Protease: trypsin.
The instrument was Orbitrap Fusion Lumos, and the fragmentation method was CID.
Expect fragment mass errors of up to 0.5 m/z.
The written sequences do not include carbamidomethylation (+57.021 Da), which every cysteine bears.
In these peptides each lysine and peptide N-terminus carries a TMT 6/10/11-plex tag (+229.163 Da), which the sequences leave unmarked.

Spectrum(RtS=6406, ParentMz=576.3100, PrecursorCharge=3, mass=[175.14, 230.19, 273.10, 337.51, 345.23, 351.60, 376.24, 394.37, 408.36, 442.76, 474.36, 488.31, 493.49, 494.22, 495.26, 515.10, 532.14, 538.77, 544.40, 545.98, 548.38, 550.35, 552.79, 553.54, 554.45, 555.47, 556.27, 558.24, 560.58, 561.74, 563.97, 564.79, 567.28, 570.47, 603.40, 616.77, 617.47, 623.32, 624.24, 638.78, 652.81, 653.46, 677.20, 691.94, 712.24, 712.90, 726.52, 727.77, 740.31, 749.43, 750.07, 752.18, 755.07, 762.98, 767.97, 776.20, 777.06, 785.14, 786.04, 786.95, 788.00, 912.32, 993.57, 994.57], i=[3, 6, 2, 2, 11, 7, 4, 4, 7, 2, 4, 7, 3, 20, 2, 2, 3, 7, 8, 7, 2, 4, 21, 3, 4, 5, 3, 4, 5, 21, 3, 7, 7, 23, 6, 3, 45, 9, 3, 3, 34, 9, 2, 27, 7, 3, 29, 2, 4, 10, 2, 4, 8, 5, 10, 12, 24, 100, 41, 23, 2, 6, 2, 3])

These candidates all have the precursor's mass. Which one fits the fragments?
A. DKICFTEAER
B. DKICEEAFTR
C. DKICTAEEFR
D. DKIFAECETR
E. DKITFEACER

DKICEEAFTR, listed as B. The counts of b and y ions that match are 13 for A, 16 for B, 12 for C, 9 for D and 9 for E.

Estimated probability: 0.99
Identified fragments: 175.14 -> y1, 345.23 -> b1, 494.22 -> y4, 495.26 -> y4 iso1, 552.79 -> b5++, 570.47 -> prec-H2O+++, 617.47 -> b6++, 623.32 -> y5, 624.24 -> y5 iso1, 652.81 -> b7++, 691.94 -> y9++, 726.52 -> b8++, 767.97 -> b9-H2O++, 777.06 -> b9++, 912.32 -> y7